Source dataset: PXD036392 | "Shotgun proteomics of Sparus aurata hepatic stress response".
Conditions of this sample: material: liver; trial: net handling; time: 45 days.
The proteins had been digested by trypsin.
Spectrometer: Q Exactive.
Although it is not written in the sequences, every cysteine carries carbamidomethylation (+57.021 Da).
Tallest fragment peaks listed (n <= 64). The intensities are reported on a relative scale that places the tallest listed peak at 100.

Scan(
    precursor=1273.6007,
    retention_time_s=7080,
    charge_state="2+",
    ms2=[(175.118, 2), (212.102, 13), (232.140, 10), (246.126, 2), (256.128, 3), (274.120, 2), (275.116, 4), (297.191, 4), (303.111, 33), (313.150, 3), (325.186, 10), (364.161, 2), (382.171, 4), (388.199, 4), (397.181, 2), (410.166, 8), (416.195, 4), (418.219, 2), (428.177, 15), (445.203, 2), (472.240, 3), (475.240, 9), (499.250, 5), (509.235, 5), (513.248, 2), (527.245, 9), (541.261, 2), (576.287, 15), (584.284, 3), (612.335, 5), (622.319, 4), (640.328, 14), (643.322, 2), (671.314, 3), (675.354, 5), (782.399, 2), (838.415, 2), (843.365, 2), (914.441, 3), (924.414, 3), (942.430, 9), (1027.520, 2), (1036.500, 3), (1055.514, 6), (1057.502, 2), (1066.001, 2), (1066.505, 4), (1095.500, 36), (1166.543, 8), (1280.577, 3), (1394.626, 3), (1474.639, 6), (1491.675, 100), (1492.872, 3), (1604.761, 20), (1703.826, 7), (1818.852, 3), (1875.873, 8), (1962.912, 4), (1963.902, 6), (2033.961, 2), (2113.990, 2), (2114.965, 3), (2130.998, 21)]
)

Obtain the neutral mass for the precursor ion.
Using (m/z − 1.00728) × 2, the mass is 2545.187 Da.

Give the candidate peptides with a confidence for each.
AACLPASGDVLPNNAPCYVTGWGR
Conf.: very strong
Runners-up: none in contention

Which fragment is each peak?
175.118 [y1], 212.102 [int PN], 232.140 [y2], 246.126 [int CL-CO], 256.128 [int PAS], 274.120 [int CL], 275.116 [a3], 303.111 [b3], 313.150 [int PASG], 325.186 [int LPN], 388.199 [a4], 397.181 [int PNNA], 416.195 [b4], 418.219 [y3], 428.177 [int PASGD], 475.240 [y4], 513.248 [b5], 527.245 [int PASGDV], 576.287 [y5], 584.284 [b6], 643.322 [a7], 671.314 [b7], 675.354 [y6], 838.415 [y7], 843.365 [b9], 914.441 [a10], 924.414 [b10-H2O], 942.430 [b10], 1027.520 [a11], 1055.514 [b11], 1066.001 [y20++], 1066.505 [y20++ M+1], 1095.500 [y9], 1166.543 [y10], 1280.577 [y11], 1394.626 [y12], 1474.639 [y13-NH3], 1491.675 [y13], 1604.761 [y14], 1703.826 [y15], 1818.852 [y16], 1875.873 [y17], 1962.912 [y18], 1963.902 [y18 M+1], 2130.998 [y20]

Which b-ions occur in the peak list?
b3, b4, b5, b6, b7, b9, b10 and b11.

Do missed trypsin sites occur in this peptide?
Missed cleavages: none.

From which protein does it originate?
pancreatic elastase II (LOC115584397, A0A671X997), residues 138 to 161; number of other genes with the same peptide: 1.